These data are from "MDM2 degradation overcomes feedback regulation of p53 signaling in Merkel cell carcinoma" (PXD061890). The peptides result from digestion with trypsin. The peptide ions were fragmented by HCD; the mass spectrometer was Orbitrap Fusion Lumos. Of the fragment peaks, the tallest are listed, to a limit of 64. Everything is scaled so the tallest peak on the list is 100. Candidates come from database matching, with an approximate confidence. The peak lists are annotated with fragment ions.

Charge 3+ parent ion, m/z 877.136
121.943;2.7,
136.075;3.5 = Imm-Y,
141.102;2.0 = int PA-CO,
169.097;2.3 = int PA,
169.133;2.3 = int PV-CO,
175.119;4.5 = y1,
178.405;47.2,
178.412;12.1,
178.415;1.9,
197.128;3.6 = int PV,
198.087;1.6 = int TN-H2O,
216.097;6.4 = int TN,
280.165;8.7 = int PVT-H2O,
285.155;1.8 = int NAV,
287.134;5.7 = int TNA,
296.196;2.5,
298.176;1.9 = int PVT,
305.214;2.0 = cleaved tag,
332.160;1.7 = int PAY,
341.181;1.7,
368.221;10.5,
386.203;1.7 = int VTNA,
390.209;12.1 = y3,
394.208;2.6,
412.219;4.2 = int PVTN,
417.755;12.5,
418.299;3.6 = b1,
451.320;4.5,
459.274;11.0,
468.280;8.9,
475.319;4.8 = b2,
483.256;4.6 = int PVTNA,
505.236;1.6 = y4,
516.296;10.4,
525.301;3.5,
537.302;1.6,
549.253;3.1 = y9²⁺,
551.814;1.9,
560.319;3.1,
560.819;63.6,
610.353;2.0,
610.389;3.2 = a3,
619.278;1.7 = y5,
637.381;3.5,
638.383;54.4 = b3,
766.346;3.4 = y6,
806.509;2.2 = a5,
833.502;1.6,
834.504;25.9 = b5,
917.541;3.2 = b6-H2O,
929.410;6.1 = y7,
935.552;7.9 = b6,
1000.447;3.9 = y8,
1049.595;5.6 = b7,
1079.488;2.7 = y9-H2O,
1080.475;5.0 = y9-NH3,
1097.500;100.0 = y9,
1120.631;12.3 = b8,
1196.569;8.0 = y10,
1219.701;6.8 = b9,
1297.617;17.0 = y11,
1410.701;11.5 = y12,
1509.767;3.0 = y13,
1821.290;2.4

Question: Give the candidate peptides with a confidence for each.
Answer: [+304.2071]-LGYPVTNAVITVPAYFNDSQR
Confidence in the match: 99%
Alternative assignments: none

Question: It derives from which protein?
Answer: Heat shock 70 kDa protein 1A (HSPA1A, P0DMV8), residues 135 to 155.

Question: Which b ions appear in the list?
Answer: b1, b2, b3, b5, b6, b7, b8 and b9.

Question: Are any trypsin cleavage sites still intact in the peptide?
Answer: Missed sites: 0.